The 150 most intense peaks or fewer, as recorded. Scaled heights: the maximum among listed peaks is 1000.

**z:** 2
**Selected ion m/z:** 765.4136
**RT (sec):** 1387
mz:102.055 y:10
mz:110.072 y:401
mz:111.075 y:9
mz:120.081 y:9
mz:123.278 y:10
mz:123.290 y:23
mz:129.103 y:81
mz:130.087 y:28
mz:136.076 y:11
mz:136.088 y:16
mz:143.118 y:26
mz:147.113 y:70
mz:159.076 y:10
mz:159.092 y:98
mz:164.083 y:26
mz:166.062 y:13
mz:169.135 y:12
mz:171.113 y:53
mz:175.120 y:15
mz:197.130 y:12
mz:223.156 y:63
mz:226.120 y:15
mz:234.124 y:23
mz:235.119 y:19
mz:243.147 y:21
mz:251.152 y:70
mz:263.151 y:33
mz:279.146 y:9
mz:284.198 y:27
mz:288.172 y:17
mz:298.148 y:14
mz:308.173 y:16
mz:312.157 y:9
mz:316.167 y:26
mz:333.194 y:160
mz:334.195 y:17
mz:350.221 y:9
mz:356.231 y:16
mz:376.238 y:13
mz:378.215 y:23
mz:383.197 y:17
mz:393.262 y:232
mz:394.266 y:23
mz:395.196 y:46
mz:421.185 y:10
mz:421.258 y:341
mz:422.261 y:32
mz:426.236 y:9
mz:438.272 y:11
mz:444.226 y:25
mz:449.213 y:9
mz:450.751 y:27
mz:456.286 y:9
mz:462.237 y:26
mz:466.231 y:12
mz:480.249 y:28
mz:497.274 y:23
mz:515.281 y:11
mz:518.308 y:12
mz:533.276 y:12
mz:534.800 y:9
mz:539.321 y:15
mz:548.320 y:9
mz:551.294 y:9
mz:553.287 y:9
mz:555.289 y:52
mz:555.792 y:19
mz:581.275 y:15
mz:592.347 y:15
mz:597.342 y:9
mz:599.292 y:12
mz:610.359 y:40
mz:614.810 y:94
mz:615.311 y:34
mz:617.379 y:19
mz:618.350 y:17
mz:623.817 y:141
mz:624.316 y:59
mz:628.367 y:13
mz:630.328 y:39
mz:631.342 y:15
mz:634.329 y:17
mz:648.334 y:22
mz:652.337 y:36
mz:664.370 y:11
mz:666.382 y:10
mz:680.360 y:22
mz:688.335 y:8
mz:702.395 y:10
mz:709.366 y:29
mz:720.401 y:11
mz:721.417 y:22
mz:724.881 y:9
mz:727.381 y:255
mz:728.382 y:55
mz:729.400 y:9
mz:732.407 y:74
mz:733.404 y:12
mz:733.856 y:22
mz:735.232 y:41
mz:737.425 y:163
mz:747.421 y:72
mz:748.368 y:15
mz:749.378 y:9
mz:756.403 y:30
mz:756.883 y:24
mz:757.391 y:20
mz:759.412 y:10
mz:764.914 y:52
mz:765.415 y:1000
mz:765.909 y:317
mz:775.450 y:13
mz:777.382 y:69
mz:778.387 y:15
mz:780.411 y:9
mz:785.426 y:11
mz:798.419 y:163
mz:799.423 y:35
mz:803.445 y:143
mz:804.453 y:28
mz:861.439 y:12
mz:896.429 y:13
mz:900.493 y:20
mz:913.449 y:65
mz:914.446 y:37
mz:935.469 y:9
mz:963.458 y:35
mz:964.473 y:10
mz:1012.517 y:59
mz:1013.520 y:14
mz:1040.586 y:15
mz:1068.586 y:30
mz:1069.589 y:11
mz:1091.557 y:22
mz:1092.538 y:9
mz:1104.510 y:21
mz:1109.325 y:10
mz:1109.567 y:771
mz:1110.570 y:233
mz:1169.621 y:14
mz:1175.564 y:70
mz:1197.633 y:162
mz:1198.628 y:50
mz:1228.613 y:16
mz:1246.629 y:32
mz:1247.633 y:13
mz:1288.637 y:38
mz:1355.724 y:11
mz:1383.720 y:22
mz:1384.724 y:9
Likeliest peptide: AVLHPVDAPPAEWK (confidence 0.99)
Precursor mass error: +5.8 ppm
Intensity explained: 76%
Cleavages seen: 12 of 13
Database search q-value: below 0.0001
Precursor neutral mass: 1528.813 Da
Stretches of unproven order: A1-V2
Marked peaks:
102.055 Imm-E
110.072 Imm-H
111.075 Imm-H M+1
129.103 y1-H2O
130.087 y1-NH3
143.118 a2
147.113 y1
159.092 Imm-W
169.135 internal-PV-CO
171.113 b2
197.130 internal-PV
223.156 internal-LH-CO
235.119 internal-HP
251.152 internal-LH
284.198 b3
312.157 internal-PVD
316.167 y2-NH3
333.194 y2
334.195 y2 M+1
350.221 internal-VLH
383.197 internal-PVDA
393.262 a4
394.266 a4 M+1
395.196 internal-PPAE
421.258 b4
422.261 b4 M+1
444.226 y3-H2O
449.213 internal-HPVD
450.751 b9++
462.237 y3
480.249 internal-PVDAP
518.308 b5
533.276 y4
534.800 b11++
555.289 y10++
555.792 y10++ M+1
581.275 internal-PPAEW
614.810 y11-H2O++
615.311 y11-H2O++ M+1
617.379 b6
623.817 y11++
624.316 y11++ M+1
630.328 y5
680.360 y12++
709.366 y6-H2O
727.381 y6
728.382 y6 M+1
732.407 b7
756.403 precursor-H2O++
765.415 precursor++
775.450 a8
780.411 y7-H2O
798.419 y7
799.423 y7 M+1
803.445 b8
804.453 b8 M+1
900.493 b9
913.449 y8
914.446 y8 M+1
1012.517 y9
1013.520 y9 M+1
1068.586 b11
1069.589 b11 M+1
1091.557 y10-H2O
1092.538 y10-NH3
1109.567 y10
1110.570 y10 M+1
1197.633 b12
1198.628 b12 M+1
1228.613 y11-H2O
1246.629 y11
1247.633 y11 M+1
1355.724 a13
1383.720 b13
1384.724 b13 M+1

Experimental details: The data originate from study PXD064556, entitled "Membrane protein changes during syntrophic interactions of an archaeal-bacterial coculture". Species in the dataset: Nitratidesulfovibrio vulgaris str. Hildenborough and Methanococcus maripaludis S2. The sample: material: whole cells; medium: CCMA medium, anaerobic, 37 °C; time: stationary phase. For digestion, trypsin was used. Instrument = Orbitrap Exploris 480; fragmentation = HCD.